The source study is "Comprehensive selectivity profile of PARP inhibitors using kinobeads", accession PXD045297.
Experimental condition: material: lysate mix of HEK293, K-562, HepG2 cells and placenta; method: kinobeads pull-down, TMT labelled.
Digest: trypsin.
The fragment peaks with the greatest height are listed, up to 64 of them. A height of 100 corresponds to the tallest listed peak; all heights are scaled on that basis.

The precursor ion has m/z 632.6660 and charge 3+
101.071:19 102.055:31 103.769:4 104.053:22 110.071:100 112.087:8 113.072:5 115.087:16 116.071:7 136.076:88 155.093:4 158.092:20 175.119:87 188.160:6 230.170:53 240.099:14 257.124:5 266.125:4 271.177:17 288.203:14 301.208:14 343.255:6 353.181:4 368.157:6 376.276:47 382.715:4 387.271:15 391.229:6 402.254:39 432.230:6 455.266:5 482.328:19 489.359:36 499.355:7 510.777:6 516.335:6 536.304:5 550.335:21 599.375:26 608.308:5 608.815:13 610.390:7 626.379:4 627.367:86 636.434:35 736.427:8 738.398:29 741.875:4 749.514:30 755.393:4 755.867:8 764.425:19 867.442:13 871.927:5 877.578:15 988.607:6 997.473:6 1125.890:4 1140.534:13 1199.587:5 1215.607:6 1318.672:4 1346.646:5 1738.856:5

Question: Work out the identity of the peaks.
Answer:
101.071 → Imm-Q
102.055 → Imm-E
104.053 → Imm-M
112.087 → Imm-R-NH3
136.076 → Imm-Y
158.092 → y1-NH3
175.119 → y1
230.170 → tag ion
271.177 → y2-NH3
288.203 → y2
343.255 → b1
387.271 → y3
482.328 → b2-NH3
499.355 → b2
550.335 → y4
608.308 → b9^2
610.390 → b3-NH3
738.398 → y6
867.442 → y7
1140.534 → y10
1215.607 → b9
1346.646 → b10

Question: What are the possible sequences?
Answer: (tmt)-LRQEGSEEGMYVLR, 99%